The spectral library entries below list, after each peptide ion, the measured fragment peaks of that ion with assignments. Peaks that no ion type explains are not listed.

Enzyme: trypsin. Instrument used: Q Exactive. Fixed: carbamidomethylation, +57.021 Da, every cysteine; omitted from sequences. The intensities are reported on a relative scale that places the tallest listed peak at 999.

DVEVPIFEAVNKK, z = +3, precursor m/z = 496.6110
102.056 73 immonium E
120.082 177 immonium F
129.103 140 y1-H2O
130.087 45 y1-NH3
143.118 16 internal AV-CO
147.113 48 y1
169.134 13 internal VP-CO
171.113 12 internal AV
183.150 477 internal PI-CO
187.108 999 a2
197.128 24 internal VP
201.088 13 internal EA
201.124 228 internal VE-CO
211.145 172 internal PI
215.103 167 b2
229.119 51 internal VE
233.165 12 internal IF-CO
243.146 80 internal NK
249.124 24 internal FE-CO
257.198 11 y2-H2O
261.160 20 internal IF
275.209 49 y2
277.119 68 internal FE
285.159 11 internal AVN
300.156 11 internal EAV
326.136 10 b3-H2O
342.215 12 internal VNK
344.146 89 b3
348.157 87 internal FEA
358.214 42 internal PIF
372.226 28 y3-NH3
389.253 106 y3
447.224 22 internal FEAV
461.240 12 internal IFEA
487.256 37 internal PIFE
488.322 46 y4
558.295 38 internal PIFEA
559.362 97 y5
657.361 25 internal PIFEAV
670.391 15 y6-H2O
688.403 100 y6
817.453 14 y7-H2O
818.447 42 y7-NH3
835.471 423 y7
931.531 11 y8-NH3
948.553 97 y8
1045.606 296 y9
P(correct): 0.99